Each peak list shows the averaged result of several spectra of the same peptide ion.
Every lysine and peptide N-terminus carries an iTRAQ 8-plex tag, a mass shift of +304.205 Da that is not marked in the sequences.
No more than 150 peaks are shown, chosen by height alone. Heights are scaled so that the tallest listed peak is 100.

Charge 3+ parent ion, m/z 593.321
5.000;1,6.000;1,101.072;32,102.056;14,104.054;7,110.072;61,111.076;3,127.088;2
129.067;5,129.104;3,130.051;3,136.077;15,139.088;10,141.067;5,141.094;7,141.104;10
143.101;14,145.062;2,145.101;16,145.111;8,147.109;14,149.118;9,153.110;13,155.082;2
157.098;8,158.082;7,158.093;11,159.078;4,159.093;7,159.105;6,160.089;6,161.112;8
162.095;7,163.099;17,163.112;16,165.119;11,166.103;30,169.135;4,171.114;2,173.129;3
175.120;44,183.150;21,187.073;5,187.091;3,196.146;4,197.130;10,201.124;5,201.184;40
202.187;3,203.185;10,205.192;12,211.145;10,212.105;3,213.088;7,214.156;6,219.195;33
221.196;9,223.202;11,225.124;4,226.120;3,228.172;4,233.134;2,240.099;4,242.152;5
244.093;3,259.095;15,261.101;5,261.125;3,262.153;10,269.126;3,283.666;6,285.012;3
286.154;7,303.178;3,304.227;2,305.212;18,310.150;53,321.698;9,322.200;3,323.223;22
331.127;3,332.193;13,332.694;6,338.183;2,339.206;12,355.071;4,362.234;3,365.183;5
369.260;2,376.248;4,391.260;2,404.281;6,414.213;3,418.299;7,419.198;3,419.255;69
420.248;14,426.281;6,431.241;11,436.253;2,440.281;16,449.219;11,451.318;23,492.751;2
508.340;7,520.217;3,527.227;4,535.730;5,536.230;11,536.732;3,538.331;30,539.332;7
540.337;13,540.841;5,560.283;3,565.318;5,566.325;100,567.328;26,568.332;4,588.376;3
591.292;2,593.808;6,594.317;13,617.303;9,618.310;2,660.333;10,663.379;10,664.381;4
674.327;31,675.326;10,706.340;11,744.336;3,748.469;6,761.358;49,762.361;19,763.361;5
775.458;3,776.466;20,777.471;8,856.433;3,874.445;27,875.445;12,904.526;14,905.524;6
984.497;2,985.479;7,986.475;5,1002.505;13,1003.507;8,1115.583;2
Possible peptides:
  NFPIQLSGGEQQR | 0.99
Monoisotopic mass: 1776.9426 Da
Matched intensity: 42%
Source protein: Cell division ATP-binding protein FtsE (ftsE, P0A9R7)
Residues: 133-145
Order not fixed by the main ion series: none
What each peak is:
b2	566.325
b1	419.255
y7	761.358
y1	175.120
imm Q	101.072
y6	674.327
a2	538.331
y8	874.445
b2 M+1	567.328
b4	776.466
y7 M+1	762.361
whole tag	305.212
b5	904.526
imm E	102.056
y9	1002.505
y8 M+1	875.445
int PIQ	339.206
y3	431.241
y1-NH3	158.093
b3	663.379
y6 M+1	675.326
y5	617.303
b4 M+1	777.471
y9 M+1	1003.507
y9-NH3	985.479
a2 M+1	539.332
y2-NH3	286.154
b5 M+1	905.524
a4	748.469
y7 M+2	763.361
y9-NH3 M+1	986.475
b3 M+1	664.381
b2 M+2	568.332
y2	303.178
y4	560.283
y7-NH3	744.336
y8-H2O	856.433
y3-NH3	414.213
int GGE	244.093
int SGGE	331.127
y10	1115.583
y9-H2O	984.497
a1	391.260
y5 M+1	618.310
y9-H2O(2+)	492.751

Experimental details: The sample was obtained from Escherichia coli. Peptides were fragmented with HCD.